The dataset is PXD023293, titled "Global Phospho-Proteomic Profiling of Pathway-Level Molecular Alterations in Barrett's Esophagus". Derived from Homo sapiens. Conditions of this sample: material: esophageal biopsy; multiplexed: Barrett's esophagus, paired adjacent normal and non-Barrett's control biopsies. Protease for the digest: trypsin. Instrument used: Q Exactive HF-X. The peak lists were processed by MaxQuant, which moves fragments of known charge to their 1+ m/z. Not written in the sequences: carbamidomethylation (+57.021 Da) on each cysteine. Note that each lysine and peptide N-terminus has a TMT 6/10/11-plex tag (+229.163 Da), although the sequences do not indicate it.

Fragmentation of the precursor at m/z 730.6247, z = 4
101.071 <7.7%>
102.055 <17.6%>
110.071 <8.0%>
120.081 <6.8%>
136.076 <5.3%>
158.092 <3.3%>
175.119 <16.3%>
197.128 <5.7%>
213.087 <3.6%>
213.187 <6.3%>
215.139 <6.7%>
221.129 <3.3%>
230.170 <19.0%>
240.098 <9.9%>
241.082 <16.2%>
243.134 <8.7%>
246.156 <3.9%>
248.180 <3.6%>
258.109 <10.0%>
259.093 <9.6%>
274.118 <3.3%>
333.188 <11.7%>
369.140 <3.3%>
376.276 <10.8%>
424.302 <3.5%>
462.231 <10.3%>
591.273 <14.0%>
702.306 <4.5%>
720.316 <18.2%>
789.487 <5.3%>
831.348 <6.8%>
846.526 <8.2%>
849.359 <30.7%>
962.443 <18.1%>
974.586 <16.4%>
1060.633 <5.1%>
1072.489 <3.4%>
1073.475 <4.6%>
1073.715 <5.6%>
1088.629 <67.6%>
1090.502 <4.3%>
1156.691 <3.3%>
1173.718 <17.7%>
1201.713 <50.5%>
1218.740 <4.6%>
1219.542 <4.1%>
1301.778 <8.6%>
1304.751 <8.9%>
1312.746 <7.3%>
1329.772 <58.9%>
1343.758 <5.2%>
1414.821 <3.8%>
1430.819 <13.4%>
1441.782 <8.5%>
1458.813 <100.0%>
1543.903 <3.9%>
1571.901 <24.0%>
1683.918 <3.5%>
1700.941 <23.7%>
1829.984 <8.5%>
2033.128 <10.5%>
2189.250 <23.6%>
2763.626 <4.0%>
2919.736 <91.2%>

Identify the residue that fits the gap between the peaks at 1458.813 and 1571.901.
Peak-to-peak difference 113.088; matches leucine or isoleucine (L/I), residue mass 113.084.

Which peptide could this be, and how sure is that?
KMQQNIQELEEQLEEEESAR (confident)

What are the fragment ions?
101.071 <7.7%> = Q immonium
102.055 <17.6%> = E immonium
110.071 <8.0%> = unknown
120.081 <6.8%> = unknown
136.076 <5.3%> = unknown
158.092 <3.3%> = y1-17
175.119 <16.3%> = y1
197.128 <5.7%> = unknown
213.087 <3.6%> = unknown
213.187 <6.3%> = unknown
215.139 <6.7%> = EL-28 internal
221.129 <3.3%> = unknown
230.170 <19.0%> = whole tag
240.098 <9.9%> = QE-18 internal
241.082 <16.2%> = EE-18 internal
243.134 <8.7%> = EL internal
246.156 <3.9%> = y2
248.180 <3.6%> = unknown
258.109 <10.0%> = QE internal
259.093 <9.6%> = EE internal
274.118 <3.3%> = unknown
333.188 <11.7%> = y3
369.140 <3.3%> = unknown
376.276 <10.8%> = unknown
424.302 <3.5%> = unknown
462.231 <10.3%> = y4
591.273 <14.0%> = y5
702.306 <4.5%> = y6-18
720.316 <18.2%> = y6
789.487 <5.3%> = unknown
831.348 <6.8%> = y7-18
846.526 <8.2%> = b3
849.359 <30.7%> = y7
962.443 <18.1%> = y8
974.586 <16.4%> = b4
1060.633 <5.1%> = a5
1072.489 <3.4%> = y9-18
1073.475 <4.6%> = y9-17
1073.715 <5.6%> = unknown
1088.629 <67.6%> = b5
1090.502 <4.3%> = y9
1156.691 <3.3%> = unknown
1173.718 <17.7%> = a6
1201.713 <50.5%> = b6
1218.740 <4.6%> = unknown
1219.542 <4.1%> = y10
1301.778 <8.6%> = a7
1304.751 <8.9%> = unknown
1312.746 <7.3%> = b7-17
1329.772 <58.9%> = b7
1343.758 <5.2%> = unknown
1414.821 <3.8%> = unknown
1430.819 <13.4%> = a8
1441.782 <8.5%> = b8-17
1458.813 <100.0%> = b8
1543.903 <3.9%> = a9
1571.901 <24.0%> = b9
1683.918 <3.5%> = b10-17
1700.941 <23.7%> = b10
1829.984 <8.5%> = b11
2033.128 <10.5%> = unknown
2189.250 <23.6%> = unknown
2763.626 <4.0%> = unknown
2919.736 <91.2%> = unknown